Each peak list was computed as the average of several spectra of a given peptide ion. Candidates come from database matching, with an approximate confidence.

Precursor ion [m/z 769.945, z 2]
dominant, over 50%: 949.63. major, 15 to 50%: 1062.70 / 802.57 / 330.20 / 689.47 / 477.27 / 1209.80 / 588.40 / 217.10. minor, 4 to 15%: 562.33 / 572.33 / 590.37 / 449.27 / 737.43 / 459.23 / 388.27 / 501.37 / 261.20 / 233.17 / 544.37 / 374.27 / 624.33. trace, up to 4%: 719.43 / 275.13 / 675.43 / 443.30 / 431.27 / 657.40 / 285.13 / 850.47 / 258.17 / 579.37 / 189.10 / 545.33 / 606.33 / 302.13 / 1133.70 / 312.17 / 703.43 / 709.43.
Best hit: SELFIFITSLIQK [0.99]
Chemical formula: C74H119N15O20; Theoretical neutral mass: 1537.8756 Da; Intensity explained: 89%; Bond coverage: 10 of 12; Protein's organism: Rattus norvegicus; Residues the ladder does not order: S1-E2, Q12-K13
Peak identities:
275.13  y2 +QK
388.27  y3 +I
501.37  y4 +L
588.40  y5 +S
689.47  y6 +T
802.57  y7 +I
949.63  y8 +F
1062.70  y9 +I
1209.80  y10 +F
217.10  b2 +SE
330.20  b3 +L
477.27  b4 +F
590.37  b5 +I
737.43  b6 +F
850.47  b7 +I
258.17  y2-NH3
312.17  b3-H2O
459.23  b4-H2O
572.33  b5-H2O
719.43  b6-H2O
1133.70  b10-H2O
189.10  a2
302.13  a3
449.27  a4
562.33  a5
709.43  a6

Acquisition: Taxonomy: Rattus norvegicus. The spectra were recorded with CID fragmentation. Fragments were measured at unit resolution, so match them within 0.5 m/z.